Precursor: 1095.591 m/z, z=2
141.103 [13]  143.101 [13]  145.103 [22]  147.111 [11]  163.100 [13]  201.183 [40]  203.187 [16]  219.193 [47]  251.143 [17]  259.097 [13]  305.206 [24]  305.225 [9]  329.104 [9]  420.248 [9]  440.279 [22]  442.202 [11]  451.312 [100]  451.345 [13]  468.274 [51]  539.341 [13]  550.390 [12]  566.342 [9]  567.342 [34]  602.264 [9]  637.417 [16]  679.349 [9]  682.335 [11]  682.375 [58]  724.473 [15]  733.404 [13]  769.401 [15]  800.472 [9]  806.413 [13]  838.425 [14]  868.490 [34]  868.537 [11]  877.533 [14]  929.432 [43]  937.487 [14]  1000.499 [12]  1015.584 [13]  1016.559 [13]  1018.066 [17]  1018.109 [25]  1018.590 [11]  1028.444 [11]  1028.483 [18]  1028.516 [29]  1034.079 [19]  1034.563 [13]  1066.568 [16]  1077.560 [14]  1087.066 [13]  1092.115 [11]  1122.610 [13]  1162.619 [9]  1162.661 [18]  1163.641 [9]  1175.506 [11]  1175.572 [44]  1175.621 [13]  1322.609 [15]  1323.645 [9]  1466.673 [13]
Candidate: (+304.21)-YVDSC(+57.02)VFFGSSSVK(+304.21) (near certain)
Modified residues: an iTRAQ 8-plex tag on the N-terminus, carbamidomethylation on C5 and an iTRAQ 8-plex tag on K14
Matched intensity: 45%
Backbone bonds with an ion: 12 of 13
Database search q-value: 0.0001
Observed mass: 2189.167 Da
Stretches of unproven order: G9-S10
Ions assigned: [(440.279, "a1"), (451.312, "y1"), (468.274, "b1"), (539.341, "a2"), (550.390, "y2"), (567.342, "b2"), (637.417, "y3"), (682.375, "b3"), (769.401, "b4"), (868.490, "y6"), (929.432, "b5"), (1000.499, "a6"), (1015.584, "y7"), (1028.516, "b6"), (1087.066, "p-17^2"), (1162.661, "y8"), (1175.572, "b7"), (1466.673, "b10")]

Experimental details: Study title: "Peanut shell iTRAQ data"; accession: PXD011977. In terms of species, the sample is from Arachis hypogaea. Experimental condition: run type: fraction series; material: shell; extract: high-pH reversed-phase peptide fraction; itraq channels: mixed treatment conditions. The enzyme used for digestion was trypsin. Instrument: TripleTOF 5600.